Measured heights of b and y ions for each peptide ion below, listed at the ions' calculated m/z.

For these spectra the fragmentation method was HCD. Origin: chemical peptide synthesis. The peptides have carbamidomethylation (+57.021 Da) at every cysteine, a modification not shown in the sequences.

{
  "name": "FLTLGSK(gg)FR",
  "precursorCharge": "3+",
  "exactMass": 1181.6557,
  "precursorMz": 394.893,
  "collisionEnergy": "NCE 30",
  "mz_values": [708.379,651.357,322.187,821.463,261.160,175.119,564.325,411.235,326.182,362.207,922.510,354.693,431.245],
  "intensity_values": [100,35,24,17,14,9,8,7,6,6,4,3,1],
  "ion": ["y5","y4","y2","y6","b2","y1","y3","y6²⁺","y4²⁺","b3","y7","y5²⁺","b7²⁺"]
}

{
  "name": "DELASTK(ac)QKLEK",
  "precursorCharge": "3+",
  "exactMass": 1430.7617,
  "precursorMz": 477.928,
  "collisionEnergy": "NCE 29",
  "mz_values": [537.811,502.293,594.353,245.077,147.113,458.777,1003.578,815.499,645.393,276.155,358.161,389.239,916.546,408.253,517.334,658.875,1074.615],
  "intensity_values": [100,84,75,71,25,22,17,12,11,9,9,9,9,7,6,3,2],
  "ion": ["y9²⁺","y8²⁺","y10²⁺","b2","y1","y7²⁺","y8","y6","y5","y2","b3","y3","y7","y6²⁺","y4","y11²⁺","y9"]
}

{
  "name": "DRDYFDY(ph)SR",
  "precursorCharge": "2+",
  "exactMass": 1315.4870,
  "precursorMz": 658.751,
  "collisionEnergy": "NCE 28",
  "mz_values": [601.237,505.181,812.321,930.339,767.276,175.119,387.162,1045.366,620.208,697.294,272.135,550.226,262.151,1055.351,1142.383],
  "intensity_values": [100,45,42,25,22,21,20,19,14,13,12,10,7,7,3],
  "ion": ["y8²⁺","y3","b6","y6","y5","y1","b3","y7","y4","b5","b2","b4","y2","b7","b8"]
}

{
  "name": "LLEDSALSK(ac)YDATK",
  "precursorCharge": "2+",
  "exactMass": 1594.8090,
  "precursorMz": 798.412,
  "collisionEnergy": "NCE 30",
  "mz_values": [854.425,1369.648,227.175,967.509,1240.606,1038.547,1125.579,597.288,767.393,434.225,319.198,629.314,356.218,248.160,471.245,147.113,1482.732,558.277,500.271,484.258,742.398],
  "intensity_values": [100,70,67,67,52,43,41,37,26,22,14,12,11,10,10,6,6,5,3,2,2],
  "ion": ["y7","y12","b2","y8","y11","y9","y10","y5","y6","y4","y3","b6","b3","y2","b4","y1","y13","b5","b9²⁺","y8²⁺","b7"]
}

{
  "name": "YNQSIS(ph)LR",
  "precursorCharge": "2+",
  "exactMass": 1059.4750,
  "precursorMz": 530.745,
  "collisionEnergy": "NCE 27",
  "mz_values": [278.114,655.317,455.201,288.203,897.419,406.172,175.119,449.213,783.376,568.285,392.192,493.204],
  "intensity_values": [100,71,43,32,29,26,19,16,15,14,10,7],
  "ion": ["b2","y5","y3","y2","y7","b3","y1","y7²⁺","y6","y4","y6²⁺","b4"]
}

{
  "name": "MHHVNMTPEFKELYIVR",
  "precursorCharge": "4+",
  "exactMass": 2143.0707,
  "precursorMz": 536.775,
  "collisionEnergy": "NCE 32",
  "mz_values": [647.364,792.461,619.277,310.142,550.335,663.419,1067.625,175.119,920.556,406.166,387.271,431.912,534.316,269.107,697.888,750.317,375.662,426.186,274.187,505.234,598.837,1196.667,460.782,671.684,275.671],
  "intensity_values": [100,42,36,35,31,24,24,22,20,18,17,15,15,14,14,14,13,10,9,9,8,4,3,3,2],
  "ion": ["y10²⁺","y6","b5","b5²⁺","y4","y5","y8","y1","y7","b3","y3","y10³⁺","y8²⁺","b2","y11²⁺","b6","b6²⁺","b7²⁺","y2","b4","y9²⁺","y9","y7²⁺","y16³⁺","y4²⁺"]
}